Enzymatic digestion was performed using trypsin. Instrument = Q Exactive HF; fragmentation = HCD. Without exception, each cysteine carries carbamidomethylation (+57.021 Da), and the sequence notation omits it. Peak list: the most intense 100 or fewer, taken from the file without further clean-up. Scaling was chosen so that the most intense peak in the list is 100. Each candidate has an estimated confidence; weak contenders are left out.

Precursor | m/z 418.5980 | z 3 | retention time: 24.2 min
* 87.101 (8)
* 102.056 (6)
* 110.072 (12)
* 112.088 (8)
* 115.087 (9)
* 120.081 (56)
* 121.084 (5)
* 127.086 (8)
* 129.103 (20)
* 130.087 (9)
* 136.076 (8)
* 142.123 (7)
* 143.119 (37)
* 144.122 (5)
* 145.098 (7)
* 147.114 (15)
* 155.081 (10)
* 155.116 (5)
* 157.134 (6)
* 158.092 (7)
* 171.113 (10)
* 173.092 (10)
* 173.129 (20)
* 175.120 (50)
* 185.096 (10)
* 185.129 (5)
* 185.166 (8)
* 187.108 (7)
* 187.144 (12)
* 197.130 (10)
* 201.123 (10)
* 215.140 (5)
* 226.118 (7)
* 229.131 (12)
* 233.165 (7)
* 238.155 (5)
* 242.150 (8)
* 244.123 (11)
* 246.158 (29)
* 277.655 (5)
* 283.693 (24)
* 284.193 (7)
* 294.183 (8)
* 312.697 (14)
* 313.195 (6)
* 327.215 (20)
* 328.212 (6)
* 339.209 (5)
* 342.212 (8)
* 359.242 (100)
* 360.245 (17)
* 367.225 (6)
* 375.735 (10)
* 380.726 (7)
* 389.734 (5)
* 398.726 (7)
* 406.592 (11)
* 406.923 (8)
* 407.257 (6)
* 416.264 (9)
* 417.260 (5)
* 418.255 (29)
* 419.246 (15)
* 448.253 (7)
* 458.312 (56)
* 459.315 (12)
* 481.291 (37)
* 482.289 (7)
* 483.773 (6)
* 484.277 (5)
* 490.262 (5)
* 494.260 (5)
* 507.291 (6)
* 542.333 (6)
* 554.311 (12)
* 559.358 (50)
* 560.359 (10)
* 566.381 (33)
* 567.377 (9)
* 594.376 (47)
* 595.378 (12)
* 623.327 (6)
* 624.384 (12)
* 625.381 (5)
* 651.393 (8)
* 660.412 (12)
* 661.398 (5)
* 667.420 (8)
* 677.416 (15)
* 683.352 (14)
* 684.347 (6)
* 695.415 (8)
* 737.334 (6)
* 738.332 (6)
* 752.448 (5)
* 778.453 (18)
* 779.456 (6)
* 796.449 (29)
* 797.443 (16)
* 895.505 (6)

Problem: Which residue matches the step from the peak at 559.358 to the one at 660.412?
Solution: Subtraction gives 101.054, which matches the residue mass of threonine (T) (101.048).

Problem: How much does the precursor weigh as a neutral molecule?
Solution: 1252.772 Da, the result of (m/z minus 1.00728) times 3.

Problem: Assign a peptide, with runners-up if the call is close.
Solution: GIRPGLTTVLAR (near certain, 99%)

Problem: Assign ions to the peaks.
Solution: Imm-R-NH3 (112.09), int. PG-CO (127.09), a(2) (143.12), a(2) M+1 (144.12), int. PG (155.08), int. LA-CO (157.13), y(1)-NH3 (158.09), b(2) (171.11), int. TV-CO (173.13), y(1) (175.12), int. LA (185.13), int. LT-CO (187.14), int. LT-H2O (197.13), int. TV (201.12), int. LT (215.14), y(2)-NH3 (229.13), y(2) (246.16), b(3) (327.22), b(7)-H2O++ (339.21), y(3)-NH3 (342.21), y(3) (359.24), y(3) M+1 (360.25), b(8)-H2O++ (389.73), y(4) (458.31), y(4) M+1 (459.32), b(5) (481.29), y(10)++ (542.33), y(5) (559.36), y(5) M+1 (560.36), a(6) (566.38), b(6) (594.38), b(6) M+1 (595.38), y(6) (660.41), b(7)-H2O (677.42), b(7) (695.42), b(8)-H2O (778.45), b(8)-H2O M+1 (779.46)